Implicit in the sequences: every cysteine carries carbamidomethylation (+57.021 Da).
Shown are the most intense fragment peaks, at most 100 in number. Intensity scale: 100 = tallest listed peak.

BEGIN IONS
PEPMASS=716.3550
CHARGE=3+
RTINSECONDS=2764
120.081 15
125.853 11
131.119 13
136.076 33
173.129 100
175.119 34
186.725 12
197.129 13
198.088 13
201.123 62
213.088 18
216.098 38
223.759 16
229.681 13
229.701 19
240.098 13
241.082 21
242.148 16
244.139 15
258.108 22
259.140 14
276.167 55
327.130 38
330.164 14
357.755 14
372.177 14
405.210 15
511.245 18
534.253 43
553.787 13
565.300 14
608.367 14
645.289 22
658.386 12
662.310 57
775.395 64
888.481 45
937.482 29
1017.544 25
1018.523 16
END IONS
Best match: SLESQLQDTQELLQEETR (very high)
Mods: none
Monoisotopic mass: 2146.0390 Da
Bond coverage: 9 of 17
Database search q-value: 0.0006
Source protein: Myosin-10 (MYH10, P35580)
Protein's organism: Homo sapiens
Observed mass: 2146.043 Da
Termini: one end was not made by the enzyme
Fragment matches: y1+ = 175.119; y2+ = 276.167; y3+ = 405.210; y4+ = 534.253; y5+ = 662.310; y6+ = 775.395; y7+ = 888.481; b2+ = 201.123; b3+ = 330.164; y2-NH3+ = 259.140; y5-NH3+ = 645.289; a2+ = 173.129; internal SQ-H2O = 198.088; internal SQ = 216.098; internal QE-H2O = 240.098; internal QL = 242.148; internal QE = 258.108

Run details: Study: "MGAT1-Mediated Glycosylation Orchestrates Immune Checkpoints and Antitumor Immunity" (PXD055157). In terms of species, the sample is from Homo sapiens. Experimental condition: strain: MDA-MB-468; material: cell lysate; extract: anti-Flag immunopurification, on-bead digest. Proteolysis: trypsin. These are HCD spectra acquired on Q Exactive Plus.